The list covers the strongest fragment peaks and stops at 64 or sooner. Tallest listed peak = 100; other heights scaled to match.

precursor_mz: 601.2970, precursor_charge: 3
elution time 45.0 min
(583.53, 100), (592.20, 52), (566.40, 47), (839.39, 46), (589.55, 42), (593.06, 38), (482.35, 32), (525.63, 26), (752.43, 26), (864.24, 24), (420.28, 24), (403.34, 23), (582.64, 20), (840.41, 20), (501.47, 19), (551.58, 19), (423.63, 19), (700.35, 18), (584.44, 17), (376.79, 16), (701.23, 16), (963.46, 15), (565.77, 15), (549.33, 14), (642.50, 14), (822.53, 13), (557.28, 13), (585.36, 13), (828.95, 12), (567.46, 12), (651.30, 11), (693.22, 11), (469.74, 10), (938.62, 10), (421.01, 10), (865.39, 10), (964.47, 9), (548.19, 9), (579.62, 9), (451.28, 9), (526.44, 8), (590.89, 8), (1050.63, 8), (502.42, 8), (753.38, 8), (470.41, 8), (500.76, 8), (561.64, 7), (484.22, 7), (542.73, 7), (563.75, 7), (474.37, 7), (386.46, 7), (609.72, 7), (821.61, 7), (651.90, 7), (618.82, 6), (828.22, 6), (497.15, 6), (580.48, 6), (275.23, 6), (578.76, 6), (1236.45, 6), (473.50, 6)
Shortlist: {"ASENVVTYVSWYQQK": "99%"}
PTMs: none
Theoretical neutral mass: 1800.8683 Da
Error: +0.5 ppm
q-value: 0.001
Protein's organism: Mus musculus
Neutral mass: 1800.869 Da
Fragment matches: 275.23: y2; 376.79: y5^2+; 403.34: y3; 420.28: y6^2+; 469.74: y7^2+; 482.35: b9^2+; 484.22: b5-17; 525.63: b10^2+; 549.33: y4-17; 551.58: y8^2+; 566.40: y4; 567.46: y4 iso1; 609.72: b11-18^2+; 618.82: b11^2+; 642.50: y10-18^2+; 651.30: y10^2+; 700.35: b12^2+; 752.43: y5; 753.38: y5 iso1; 822.53: y13^2+; 839.39: y6; 840.41: y6 iso1; 864.24: b8; 865.39: b8 iso1; 938.62: y7; 963.46: b9; 964.47: b9 iso1; 1050.63: b10; 1236.45: b11

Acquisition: The sample was sourced from Mus musculus. Sample conditions: material: heart ventricle lysate; treatment: IgG isotype control antibody. Digestion was done with trypsin. Spectra were recorded on LTQ Orbitrap Discovery using CID fragmentation. MS2 resolution: low (0.5 m/z tolerance).